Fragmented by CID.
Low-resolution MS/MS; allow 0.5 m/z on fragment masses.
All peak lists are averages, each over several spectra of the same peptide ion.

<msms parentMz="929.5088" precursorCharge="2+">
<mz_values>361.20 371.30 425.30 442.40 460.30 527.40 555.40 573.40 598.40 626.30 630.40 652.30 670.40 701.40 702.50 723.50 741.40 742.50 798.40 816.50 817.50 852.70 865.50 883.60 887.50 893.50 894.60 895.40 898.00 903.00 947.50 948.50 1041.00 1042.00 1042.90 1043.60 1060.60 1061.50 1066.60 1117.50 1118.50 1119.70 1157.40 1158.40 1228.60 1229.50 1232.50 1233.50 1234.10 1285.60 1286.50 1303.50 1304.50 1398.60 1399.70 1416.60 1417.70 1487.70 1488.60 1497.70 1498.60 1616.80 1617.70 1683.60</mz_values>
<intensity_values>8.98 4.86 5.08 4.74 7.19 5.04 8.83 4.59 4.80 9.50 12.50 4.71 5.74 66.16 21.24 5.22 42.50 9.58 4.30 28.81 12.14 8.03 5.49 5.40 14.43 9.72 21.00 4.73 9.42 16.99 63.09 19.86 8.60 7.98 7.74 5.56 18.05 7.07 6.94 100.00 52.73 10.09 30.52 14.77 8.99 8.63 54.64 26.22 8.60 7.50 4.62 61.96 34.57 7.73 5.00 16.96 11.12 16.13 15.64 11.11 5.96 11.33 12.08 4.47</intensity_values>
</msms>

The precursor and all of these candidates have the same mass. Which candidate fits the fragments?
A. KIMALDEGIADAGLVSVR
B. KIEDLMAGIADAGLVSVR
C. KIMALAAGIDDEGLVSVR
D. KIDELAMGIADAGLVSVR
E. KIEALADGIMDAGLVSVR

E fits best.

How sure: secure
Ions assigned: 361.20 is y3; 371.30 is b3; 425.30 is b4-NH3; 460.30 is y4; 527.40 is a5; 555.40 is b5; 573.40 is y5; 598.40 is a6; 626.30 is b6; 630.40 is y6; 652.30 is y13 2+; 701.40 is y7; 702.50 is y7 iso1; 723.50 is b7-H2O; 741.40 is b7; 742.50 is b7 iso1; 816.50 is y8; 817.50 is y8 iso1; 865.50 is y17 2+; 883.60 is a9; 893.50 is b9-H2O; 894.60 is b9-NH3; 895.40 is b9-NH3 iso1; 947.50 is y9; 948.50 is y9 iso1; 1043.60 is y10-NH3; 1060.60 is y10; 1061.50 is y10 iso1; 1117.50 is y11; 1118.50 is y11 iso1; 1157.40 is b11; 1158.40 is b11 iso1; 1228.60 is b12; 1229.50 is b12 iso1; 1232.50 is y12; 1233.50 is y12 iso1; 1303.50 is y13; 1304.50 is y13 iso1; 1416.60 is y14; 1417.70 is y14 iso1; 1487.70 is y15; 1488.60 is y15 iso1; 1497.70 is b15; 1498.60 is b15 iso1; 1616.80 is y16; 1617.70 is y16 iso1